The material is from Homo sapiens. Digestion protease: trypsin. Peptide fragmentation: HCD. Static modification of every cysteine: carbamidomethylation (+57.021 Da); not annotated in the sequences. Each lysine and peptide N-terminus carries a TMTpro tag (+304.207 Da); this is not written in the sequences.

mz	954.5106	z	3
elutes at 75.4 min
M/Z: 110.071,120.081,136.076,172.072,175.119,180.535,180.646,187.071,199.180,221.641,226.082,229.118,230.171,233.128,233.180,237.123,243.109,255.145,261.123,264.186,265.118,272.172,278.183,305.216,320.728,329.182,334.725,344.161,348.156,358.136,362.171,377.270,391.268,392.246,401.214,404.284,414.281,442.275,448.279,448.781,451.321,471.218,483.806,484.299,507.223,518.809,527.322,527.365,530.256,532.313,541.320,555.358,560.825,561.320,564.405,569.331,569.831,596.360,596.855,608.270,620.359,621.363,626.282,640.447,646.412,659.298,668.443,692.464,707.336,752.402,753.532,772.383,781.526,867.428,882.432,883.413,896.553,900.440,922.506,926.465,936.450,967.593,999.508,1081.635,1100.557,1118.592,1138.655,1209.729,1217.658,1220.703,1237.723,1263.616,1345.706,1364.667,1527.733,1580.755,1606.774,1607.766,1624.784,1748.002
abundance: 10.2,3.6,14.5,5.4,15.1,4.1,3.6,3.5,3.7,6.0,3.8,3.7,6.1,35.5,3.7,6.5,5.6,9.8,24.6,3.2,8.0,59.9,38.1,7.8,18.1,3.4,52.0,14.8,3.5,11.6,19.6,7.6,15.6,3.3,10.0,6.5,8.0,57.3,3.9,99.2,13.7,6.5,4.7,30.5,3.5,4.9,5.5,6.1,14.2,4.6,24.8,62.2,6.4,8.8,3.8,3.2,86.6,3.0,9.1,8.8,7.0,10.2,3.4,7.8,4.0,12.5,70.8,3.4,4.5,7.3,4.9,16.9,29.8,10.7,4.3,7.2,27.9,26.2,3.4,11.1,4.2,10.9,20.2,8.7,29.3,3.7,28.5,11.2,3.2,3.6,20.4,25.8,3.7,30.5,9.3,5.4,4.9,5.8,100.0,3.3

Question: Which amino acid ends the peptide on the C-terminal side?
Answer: R, arginine.

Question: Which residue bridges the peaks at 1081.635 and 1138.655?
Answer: Difference 57.020, in line with glycine (G) (residue mass 57.021).

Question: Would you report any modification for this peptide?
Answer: None to report.

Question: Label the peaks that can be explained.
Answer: 175.119 = y1 +R, 272.172 = y2 +P, 401.214 = y3 +E, 530.256 = y4 +E, 659.298 = y5 +E, 772.383 = y6 +L, 900.440 = y7 +Q, 999.508 = y8 +V, 1100.557 = y9 +T, 1263.616 = y10 +Y, 1364.667 = y11 +T, 1527.733 = y12 +Y, 1624.784 = y13 +P, 442.275 = b1 +H, 221.641 = b1^2, 555.358 = b2 +L, 278.183 = b2^2, 668.443 = b3 +L, 334.725 = b3^2, 781.526 = b4 +I, 391.268 = b4^2, 896.553 = b5 +D, 448.781 = b5^2, 967.593 = b6 +A, 484.299 = b6^2, 1081.635 = b7 +N, 541.320 = b7^2, 1138.655 = b8 +G, 569.831 = b8^2, 1237.723 = b9 +V, 255.145 = y2-17, 882.432 = y7-18, 883.413 = y7-17, 1606.774 = y13-18, 1607.766 = y13-17, 532.313 = b7-18^2, 560.825 = b8-18^2, 561.320 = b8-17^2, 1220.703 = b9-17, 414.281 = a1, 527.365 = a2, 640.447 = a3, 753.532 = a4, 1209.729 = a9, 172.072 = internal-NG, 187.071 = internal-DA, 229.118 = internal-ID, 233.128 = internal-PY-28, 237.123 = internal-YT-28, 243.109 = internal-ANG, 261.123 = internal-PY, 265.118 = internal-YT, 329.182 = internal-TVQ, 344.161 = internal-PYT-18, 358.136 = internal-DANG, 362.171 = internal-PYT, 626.282 = internal-PYTYT, 110.071 = imm. H, 136.076 = imm. Y, 305.216 = intact tag

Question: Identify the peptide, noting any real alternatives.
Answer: {"HLLIDANGVPYTYTVQLEEEPR": "99%"}

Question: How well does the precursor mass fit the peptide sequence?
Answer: By calculation the m/z is 954.5050, which means an error of +5.9 ppm.

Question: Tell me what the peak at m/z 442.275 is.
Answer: m/z 442.275 is assigned as b1, that is, the first residue (H), charge 1+.